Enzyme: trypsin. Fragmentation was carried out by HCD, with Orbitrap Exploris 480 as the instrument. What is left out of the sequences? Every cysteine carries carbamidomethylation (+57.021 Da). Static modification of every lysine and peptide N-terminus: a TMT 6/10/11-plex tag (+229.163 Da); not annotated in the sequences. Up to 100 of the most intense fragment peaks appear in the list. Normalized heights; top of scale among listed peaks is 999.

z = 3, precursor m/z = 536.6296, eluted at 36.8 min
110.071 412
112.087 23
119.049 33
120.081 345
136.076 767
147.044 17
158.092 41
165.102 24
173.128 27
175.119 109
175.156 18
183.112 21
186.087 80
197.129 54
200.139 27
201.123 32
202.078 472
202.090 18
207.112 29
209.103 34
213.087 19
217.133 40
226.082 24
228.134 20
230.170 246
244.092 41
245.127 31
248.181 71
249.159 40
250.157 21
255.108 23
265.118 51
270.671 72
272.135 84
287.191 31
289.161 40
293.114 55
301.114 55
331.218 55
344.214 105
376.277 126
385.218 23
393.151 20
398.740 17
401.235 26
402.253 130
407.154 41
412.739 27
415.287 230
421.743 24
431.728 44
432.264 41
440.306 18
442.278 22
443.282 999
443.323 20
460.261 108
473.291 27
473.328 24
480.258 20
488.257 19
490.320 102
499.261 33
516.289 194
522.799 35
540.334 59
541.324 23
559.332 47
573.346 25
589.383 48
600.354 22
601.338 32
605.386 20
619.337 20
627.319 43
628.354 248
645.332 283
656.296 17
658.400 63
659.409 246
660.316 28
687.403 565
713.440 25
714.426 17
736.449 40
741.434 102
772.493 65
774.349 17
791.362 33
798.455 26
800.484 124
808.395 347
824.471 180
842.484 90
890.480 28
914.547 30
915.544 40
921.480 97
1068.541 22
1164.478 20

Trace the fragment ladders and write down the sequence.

The precursor ion at m/z 536.6296 carries charge 3+, so its neutral mass is 1606.867 Da.

In the y series, reading runs from the C-terminus and begins at water plus a proton (19.018):
y1 175.119: +156.101 = R
y2 289.161: +114.042 = N
y4 516.289: +227.128 = possibly A + R, or L/I + N, or Q + V (order not shown)
y5 645.332: +129.043 = E
y6 808.395: +163.063 = Y
y7 921.480: +113.085 = L/I
y8 1068.541: +147.061 = F
Difference between MH+ and the last y ion: 539.33 = an open gap

The b ladder begins at 1.007 (a proton) and is read from the N-terminus:
b1 287.191: +286.184 = G with the terminal +229.16
b2 344.214: +57.023 = G
b3 443.282: +99.068 = V
b4 540.334: +97.052 = P
b5 687.403: +147.069 = F
b6 800.484: +113.081 = L/I

Putting the steps together: GGVPFLYE<227.128>NR. This is not a full sequence. L is written for L/I.

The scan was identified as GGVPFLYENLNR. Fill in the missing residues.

NL accounts for the 227.128 gap (calc. 227.127).
The whole peptide comes to 1606.867 Da, against 1606.867 measured.

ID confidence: 0.99
Peak identities:
  443.282 b3
  136.076 immonium Y
  687.403 b5
  808.395 y6
  120.081 immonium F
  645.332 y5
  230.170 whole tag
  659.409 a5
  415.287 a3
  516.289 y4
  800.484 b6
  175.119 y1
  344.214 b2
  921.480 y7
  272.135 y2-NH3
  772.493 a6
  540.334 b4
  293.114 YE internal
  197.129 VP internal
  265.118 YE-CO internal
  627.319 y5-H2O
  244.092 EN internal
  407.154 YEN internal
  158.092 y1-NH3
  289.161 y2
  217.133 PF-CO internal
  791.362 y6-NH3
  499.261 y4-NH3
  287.191 b1
  245.127 PF internal
  200.139 NL-CO internal
  226.082 EN-H2O internal
  112.087 immonium R-NH3
  385.218 y3-NH3
  1068.541 y8
  228.134 NL internal